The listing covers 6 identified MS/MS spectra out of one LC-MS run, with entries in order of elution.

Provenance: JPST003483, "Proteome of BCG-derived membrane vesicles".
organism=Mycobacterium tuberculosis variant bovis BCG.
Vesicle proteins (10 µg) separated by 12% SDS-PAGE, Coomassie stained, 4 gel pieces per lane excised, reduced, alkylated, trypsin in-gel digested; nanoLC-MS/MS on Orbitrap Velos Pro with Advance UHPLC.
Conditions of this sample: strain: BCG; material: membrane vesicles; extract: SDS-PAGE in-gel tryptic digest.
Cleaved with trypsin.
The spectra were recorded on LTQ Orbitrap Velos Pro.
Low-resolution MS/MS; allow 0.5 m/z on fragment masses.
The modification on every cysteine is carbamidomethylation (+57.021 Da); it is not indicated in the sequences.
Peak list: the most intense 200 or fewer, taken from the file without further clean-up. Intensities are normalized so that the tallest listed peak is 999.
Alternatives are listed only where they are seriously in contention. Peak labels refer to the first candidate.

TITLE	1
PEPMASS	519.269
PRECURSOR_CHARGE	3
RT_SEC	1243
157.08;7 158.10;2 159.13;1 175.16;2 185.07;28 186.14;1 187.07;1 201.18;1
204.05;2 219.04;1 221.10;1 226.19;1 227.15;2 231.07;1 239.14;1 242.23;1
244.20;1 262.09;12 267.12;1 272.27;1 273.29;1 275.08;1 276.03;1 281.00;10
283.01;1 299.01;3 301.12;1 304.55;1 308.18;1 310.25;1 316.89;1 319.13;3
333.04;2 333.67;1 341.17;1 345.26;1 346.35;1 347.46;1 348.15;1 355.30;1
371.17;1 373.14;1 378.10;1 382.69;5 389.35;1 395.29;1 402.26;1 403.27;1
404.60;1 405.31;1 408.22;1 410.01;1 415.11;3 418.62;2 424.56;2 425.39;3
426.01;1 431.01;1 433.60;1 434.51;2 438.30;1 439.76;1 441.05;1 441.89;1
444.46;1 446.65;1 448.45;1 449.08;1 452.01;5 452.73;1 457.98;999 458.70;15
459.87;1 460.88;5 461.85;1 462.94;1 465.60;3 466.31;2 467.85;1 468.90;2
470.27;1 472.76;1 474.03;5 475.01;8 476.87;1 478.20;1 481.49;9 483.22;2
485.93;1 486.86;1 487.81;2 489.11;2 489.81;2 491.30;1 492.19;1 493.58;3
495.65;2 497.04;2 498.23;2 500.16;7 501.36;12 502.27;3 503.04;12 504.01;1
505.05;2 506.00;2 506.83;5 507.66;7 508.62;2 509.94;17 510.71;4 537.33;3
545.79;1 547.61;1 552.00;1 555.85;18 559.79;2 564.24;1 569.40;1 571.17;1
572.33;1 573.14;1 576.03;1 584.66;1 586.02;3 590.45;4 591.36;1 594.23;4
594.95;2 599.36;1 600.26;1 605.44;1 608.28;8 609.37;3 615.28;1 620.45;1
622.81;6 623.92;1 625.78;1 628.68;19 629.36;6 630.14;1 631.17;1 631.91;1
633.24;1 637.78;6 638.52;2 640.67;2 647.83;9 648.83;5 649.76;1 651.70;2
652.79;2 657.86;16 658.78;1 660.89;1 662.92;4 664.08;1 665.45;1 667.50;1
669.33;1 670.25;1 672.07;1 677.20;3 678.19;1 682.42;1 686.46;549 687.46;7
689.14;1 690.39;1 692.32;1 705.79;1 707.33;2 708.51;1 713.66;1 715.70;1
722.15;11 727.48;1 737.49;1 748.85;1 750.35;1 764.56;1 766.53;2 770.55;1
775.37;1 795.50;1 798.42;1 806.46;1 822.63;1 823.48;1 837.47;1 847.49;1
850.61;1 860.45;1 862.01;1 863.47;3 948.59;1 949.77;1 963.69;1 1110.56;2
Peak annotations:
y12++: 686.46
y12+++: 457.98
b2+ +LA: 185.07
Peptide call: LAPSRPQVVACDSR, 0.90
PTMs: only the fixed ones
Backbone bonds with an ion: 1 of 13
Species: Mycobacterium tuberculosis

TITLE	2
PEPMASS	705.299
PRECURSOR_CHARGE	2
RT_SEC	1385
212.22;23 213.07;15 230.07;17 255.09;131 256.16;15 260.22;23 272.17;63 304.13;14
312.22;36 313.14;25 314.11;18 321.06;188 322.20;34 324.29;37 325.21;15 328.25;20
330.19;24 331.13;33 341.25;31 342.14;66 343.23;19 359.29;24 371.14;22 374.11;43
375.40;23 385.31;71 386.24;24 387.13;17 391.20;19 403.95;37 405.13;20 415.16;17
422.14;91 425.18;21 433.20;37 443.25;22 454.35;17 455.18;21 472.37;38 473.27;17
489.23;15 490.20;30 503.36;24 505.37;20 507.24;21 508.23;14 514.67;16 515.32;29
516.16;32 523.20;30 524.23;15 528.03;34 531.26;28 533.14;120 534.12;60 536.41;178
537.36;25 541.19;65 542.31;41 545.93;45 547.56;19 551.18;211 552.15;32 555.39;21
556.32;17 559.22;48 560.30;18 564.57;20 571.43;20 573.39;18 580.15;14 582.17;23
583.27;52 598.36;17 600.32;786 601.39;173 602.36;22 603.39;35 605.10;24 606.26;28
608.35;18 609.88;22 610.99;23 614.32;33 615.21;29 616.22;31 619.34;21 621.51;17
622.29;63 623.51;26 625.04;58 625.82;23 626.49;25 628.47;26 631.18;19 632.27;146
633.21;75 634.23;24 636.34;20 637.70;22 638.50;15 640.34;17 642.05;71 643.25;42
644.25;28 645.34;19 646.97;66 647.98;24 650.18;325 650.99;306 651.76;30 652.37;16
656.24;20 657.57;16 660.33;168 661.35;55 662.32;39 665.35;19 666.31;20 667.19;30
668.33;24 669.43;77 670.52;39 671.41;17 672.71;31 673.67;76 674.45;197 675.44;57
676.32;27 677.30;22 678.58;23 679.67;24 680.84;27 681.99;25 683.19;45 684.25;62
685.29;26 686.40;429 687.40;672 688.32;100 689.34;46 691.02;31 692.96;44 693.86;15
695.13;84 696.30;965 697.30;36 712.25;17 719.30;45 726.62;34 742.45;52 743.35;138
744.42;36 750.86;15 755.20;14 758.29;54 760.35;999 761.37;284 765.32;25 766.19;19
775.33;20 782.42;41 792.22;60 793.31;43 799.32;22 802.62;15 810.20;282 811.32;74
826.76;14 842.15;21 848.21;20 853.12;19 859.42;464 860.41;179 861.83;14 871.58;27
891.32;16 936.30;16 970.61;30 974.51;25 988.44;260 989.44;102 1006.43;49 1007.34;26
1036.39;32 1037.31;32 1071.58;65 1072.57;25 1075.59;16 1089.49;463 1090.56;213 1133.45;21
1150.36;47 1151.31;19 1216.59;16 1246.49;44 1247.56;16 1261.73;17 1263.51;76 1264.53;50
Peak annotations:
y2+ +IK: 260.22
y4+ +EN: 503.36
y5+ +P: 600.32
y6+ +C: 760.35
y7+ +V: 859.42
y8+ +E: 988.44
y9+ +T: 1089.49
b2+ +CC: 321.06
b3+ +T: 422.14
b4+ +E: 551.18
b5+ +V: 650.18
b6+ +C: 810.20
b8+ +PE: 1036.39
b9+ +N: 1150.36
b10+ +I: 1263.51
y5-NH3+: 583.27
y6-NH3+: 743.35
y9-H2O++: 536.41
b4-H2O+: 533.14
b5-H2O+: 632.27
b6-H2O+: 792.22
p-H2O++: 696.30
b4+ 13C: 552.15
y5+ 13C: 601.39
b5-H2O+ 13C: 633.21
y6-NH3+ 13C: 744.42
y6+ 13C: 761.37
b6+ 13C: 811.32
y7+ 13C: 860.41
y8+ 13C: 989.44
y9+ 13C: 1090.56
b9+ 13C: 1151.31
b10+ 13C: 1264.53
Peptide call: CCTEVCPENIK, 0.99
PTMs: only the fixed ones
Backbone bonds with an ion: 9 of 10

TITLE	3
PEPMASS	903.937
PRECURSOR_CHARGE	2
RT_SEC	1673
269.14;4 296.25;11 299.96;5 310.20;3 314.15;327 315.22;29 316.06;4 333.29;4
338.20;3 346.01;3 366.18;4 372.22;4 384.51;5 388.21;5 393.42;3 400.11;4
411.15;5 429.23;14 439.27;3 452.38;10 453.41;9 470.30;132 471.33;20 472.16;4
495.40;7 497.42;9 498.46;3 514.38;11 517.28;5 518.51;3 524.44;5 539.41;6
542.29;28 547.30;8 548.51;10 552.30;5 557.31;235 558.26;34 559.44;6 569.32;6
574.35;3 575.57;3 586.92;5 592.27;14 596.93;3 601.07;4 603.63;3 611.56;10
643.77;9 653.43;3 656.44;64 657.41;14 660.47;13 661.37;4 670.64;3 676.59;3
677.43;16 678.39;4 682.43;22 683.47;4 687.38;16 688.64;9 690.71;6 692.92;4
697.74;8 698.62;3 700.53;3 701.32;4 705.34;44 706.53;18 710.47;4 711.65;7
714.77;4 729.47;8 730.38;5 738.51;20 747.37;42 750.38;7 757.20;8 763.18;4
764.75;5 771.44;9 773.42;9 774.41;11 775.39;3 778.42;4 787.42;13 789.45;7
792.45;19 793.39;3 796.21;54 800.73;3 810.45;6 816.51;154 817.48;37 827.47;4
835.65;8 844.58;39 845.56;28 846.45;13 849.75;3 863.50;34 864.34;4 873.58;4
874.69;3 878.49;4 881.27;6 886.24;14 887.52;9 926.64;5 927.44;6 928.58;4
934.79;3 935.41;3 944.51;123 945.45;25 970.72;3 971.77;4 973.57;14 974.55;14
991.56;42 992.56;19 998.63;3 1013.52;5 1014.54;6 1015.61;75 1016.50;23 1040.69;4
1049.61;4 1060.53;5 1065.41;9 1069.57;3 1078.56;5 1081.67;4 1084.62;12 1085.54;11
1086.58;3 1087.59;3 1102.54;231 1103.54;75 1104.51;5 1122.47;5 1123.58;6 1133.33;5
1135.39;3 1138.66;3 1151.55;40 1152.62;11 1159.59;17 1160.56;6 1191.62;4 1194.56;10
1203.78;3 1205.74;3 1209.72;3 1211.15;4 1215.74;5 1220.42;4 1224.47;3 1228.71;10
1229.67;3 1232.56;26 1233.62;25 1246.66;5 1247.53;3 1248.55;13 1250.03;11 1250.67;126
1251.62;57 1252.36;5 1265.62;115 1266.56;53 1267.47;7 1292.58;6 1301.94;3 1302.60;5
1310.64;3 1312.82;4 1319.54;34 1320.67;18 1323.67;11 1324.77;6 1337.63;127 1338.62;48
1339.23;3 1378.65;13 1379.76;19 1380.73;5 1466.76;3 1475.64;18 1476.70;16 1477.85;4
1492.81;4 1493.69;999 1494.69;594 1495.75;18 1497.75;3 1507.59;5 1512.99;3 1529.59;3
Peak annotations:
y3+ +PPT: 314.15
y4+ +R: 470.30
y5+ +S: 557.31
y6+ +V: 656.44
y7+ +C: 816.51
y8+ +Q: 944.51
y9+ +A: 1015.61
y10+ +S: 1102.54
y11+ +Y: 1265.62
b5+: 542.29
b6+ +Y: 705.34
b8+ +SA: 863.50
b9+ +Q: 991.56
b10+ +C: 1151.55
b11+ +V: 1250.67
b12+ +S: 1337.63
b13+ +R: 1493.69
b13++: 747.37
b15++ +PP: 844.58
b11-H2O+: 1232.56
b12-H2O+: 1319.54
y4+ 13C: 471.33
y5+ 13C: 558.26
y6+ 13C: 657.41
b6+ 13C: 706.53
y7+ 13C: 817.48
b8+ 13C: 864.34
y8+ 13C: 945.45
b9+ 13C: 992.56
y9+ 13C: 1016.50
y10+ 13C: 1103.54
b10+ 13C: 1152.62
b11+ 13C: 1251.62
y11+ 13C: 1266.56
b12-H2O+ 13C: 1320.67
b12+ 13C: 1338.62
b13+ 13C: 1494.69
Peptide call: LGEELYSAQCVSRPPT, 0.99
PTMs: only the fixed ones
Backbone bonds with an ion: 10 of 15
Species: Mycobacterium tuberculosis

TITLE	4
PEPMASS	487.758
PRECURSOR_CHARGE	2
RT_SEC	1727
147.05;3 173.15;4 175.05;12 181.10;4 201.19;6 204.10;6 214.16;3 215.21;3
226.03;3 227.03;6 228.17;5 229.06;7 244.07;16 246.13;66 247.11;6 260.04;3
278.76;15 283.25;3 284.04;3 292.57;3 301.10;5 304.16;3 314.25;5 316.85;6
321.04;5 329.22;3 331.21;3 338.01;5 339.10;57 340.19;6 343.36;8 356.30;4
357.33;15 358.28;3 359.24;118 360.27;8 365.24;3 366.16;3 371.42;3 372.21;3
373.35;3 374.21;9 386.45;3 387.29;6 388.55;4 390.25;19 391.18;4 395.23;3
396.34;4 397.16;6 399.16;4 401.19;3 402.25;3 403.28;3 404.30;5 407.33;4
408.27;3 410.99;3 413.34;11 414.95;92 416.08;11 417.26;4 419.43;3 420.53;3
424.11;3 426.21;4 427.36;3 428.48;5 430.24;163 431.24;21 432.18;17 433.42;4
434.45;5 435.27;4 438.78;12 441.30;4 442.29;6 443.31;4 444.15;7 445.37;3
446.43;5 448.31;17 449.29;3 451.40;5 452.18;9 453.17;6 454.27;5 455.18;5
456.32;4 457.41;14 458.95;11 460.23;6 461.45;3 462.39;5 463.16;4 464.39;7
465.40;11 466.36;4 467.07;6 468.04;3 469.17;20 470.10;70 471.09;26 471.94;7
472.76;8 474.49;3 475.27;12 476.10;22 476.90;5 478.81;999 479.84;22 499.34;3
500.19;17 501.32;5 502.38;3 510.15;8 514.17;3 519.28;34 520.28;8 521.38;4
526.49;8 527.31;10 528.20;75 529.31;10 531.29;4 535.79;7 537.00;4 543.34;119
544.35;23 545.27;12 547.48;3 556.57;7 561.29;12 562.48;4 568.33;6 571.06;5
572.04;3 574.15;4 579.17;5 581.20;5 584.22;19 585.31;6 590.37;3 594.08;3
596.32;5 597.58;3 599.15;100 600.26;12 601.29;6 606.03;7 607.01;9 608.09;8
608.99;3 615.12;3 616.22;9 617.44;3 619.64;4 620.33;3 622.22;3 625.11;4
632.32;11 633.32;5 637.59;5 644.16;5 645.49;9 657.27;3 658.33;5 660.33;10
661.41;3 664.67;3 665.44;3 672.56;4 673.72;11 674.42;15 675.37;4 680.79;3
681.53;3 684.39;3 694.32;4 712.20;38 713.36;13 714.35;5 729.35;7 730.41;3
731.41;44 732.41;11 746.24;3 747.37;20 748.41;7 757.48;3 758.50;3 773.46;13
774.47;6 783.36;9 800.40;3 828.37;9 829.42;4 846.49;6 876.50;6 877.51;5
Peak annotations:
y2+ +AR: 246.13
y3+ +L: 359.24
y4+ +A: 430.24
y5+ +L: 543.34
y7+ +GM: 731.41
y8-H2O++: 414.95
b5-NH3+: 528.20
b6-NH3+: 599.15
b7-NH3+: 712.20
p-H2O++: 478.81
y3+ 13C: 360.27
y4+ 13C: 431.24
b5-NH3+ 13C: 529.31
y5+ 13C: 544.35
b6-NH3+ 13C: 600.26
b7-NH3+ 13C: 713.36
y7+ 13C: 732.41
Peptide call: QDGMLALAR, 0.99
PTMs: none
Backbone bonds with an ion: 5 of 8
Species: Mycobacterium tuberculosis

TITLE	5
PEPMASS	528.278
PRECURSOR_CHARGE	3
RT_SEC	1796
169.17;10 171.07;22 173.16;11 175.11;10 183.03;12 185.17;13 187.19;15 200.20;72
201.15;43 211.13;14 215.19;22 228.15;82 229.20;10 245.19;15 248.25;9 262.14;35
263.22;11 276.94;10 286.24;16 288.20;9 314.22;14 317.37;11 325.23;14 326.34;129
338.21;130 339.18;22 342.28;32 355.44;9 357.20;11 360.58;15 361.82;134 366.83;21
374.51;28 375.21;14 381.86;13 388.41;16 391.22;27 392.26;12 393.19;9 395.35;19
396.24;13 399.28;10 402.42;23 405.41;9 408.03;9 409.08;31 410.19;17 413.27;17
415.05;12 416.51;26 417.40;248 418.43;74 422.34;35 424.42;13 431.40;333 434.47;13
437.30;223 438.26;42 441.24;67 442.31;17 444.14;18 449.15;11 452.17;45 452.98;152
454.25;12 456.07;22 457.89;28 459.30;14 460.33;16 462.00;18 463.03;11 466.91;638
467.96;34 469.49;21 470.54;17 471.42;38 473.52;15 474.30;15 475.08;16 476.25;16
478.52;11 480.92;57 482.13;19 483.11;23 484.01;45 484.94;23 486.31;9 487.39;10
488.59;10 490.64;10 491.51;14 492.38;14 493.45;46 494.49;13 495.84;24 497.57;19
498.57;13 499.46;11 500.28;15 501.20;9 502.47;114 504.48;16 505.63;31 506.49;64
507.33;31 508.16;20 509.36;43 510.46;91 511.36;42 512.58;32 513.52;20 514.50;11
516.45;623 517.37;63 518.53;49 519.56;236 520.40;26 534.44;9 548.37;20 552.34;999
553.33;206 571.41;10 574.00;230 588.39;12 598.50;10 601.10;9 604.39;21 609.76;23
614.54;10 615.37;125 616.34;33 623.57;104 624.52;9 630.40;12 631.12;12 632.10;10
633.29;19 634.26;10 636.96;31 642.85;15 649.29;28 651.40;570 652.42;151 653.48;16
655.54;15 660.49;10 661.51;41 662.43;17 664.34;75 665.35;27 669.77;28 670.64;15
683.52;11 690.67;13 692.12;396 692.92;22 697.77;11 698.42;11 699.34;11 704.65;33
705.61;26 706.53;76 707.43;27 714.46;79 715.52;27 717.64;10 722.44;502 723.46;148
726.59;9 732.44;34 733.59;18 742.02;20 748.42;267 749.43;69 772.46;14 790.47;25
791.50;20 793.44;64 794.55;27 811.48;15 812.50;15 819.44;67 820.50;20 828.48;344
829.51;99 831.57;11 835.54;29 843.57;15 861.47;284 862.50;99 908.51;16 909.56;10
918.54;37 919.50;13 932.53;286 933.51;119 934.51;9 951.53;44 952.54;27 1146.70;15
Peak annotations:
y2+ +YR: 338.21
y3+ +V: 437.30
y4+ +D: 552.34
y5+ +V: 651.40
y5++: 326.34
y6+ +A: 722.44
y6++: 361.82
y7+ +I: 835.54
y12++: 692.12
b6+: 649.29
b7+ +V: 748.42
b8+ +I: 861.47
b8++: 431.40
b9+ +A: 932.53
b9++: 466.91
b10++ +V: 516.45
b11++ +D: 574.00
b12++ +V: 623.57
y3+ 13C: 438.26
y4+ 13C: 553.33
y5+ 13C: 652.42
y6+ 13C: 723.46
b7+ 13C: 749.43
b8+ 13C: 862.50
b9+ 13C: 933.51
Peptide call: AEPHVDVIAVDVYR, 0.99
PTMs: none
Backbone bonds with an ion: 8 of 13
Species: Mycobacterium tuberculosis

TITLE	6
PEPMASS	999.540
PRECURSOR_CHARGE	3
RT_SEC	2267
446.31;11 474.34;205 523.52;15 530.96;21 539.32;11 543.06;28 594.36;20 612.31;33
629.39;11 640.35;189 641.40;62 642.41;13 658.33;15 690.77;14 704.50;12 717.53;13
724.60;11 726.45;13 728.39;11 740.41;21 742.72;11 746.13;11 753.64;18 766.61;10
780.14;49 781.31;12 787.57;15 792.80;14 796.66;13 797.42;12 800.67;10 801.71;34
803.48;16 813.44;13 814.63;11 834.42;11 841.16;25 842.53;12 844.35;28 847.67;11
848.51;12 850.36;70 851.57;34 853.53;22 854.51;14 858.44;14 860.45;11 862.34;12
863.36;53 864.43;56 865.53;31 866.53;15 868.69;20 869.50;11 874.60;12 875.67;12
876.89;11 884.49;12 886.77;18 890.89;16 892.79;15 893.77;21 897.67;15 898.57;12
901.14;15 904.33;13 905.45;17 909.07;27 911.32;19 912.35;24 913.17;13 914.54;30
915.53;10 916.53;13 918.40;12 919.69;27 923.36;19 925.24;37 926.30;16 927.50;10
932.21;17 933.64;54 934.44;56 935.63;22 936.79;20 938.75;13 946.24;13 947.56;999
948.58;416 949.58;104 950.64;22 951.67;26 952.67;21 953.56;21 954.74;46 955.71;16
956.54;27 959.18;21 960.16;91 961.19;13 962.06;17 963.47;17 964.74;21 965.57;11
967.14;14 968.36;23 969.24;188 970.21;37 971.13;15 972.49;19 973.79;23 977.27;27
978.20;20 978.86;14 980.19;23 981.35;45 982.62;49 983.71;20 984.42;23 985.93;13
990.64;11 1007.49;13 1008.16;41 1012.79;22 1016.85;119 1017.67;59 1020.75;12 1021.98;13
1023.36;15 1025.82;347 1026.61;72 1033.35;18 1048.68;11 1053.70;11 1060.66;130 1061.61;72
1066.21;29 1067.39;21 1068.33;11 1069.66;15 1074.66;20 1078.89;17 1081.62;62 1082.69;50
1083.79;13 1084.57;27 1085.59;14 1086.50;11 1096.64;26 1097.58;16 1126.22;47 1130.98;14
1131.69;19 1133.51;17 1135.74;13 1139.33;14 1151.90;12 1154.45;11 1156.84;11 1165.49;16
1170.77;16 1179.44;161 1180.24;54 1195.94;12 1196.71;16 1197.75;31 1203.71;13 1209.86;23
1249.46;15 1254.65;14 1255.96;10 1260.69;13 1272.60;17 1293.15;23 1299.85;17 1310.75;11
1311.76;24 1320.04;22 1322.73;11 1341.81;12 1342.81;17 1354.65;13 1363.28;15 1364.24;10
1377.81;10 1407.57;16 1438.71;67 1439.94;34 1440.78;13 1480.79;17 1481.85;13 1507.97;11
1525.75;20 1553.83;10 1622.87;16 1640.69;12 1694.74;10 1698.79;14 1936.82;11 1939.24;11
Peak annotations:
y6+: 640.35
y9+ +PPL: 947.56
y9++: 474.34
y10+ +L: 1060.66
y10++: 530.96
y16++: 780.14
y19++ +KLQ: 964.74
b11+: 1197.75
b13+ +LQ: 1438.71
b18++: 933.64
b19++ +A: 969.24
b20++ +L: 1025.82
b23++ +PPL: 1179.44
b19-H2O++: 960.16
b20-H2O++ or b20-NH3++: 1016.85
y6+ 13C: 641.40
y9+ 13C: 948.58
y10+ 13C: 1061.61
Peptide call: LAEVADELIDKLQSDGPAALPPLPPSSPR, 0.99
PTMs: none
Backbone bonds with an ion: 7 of 28
Species: Mycobacterium tuberculosis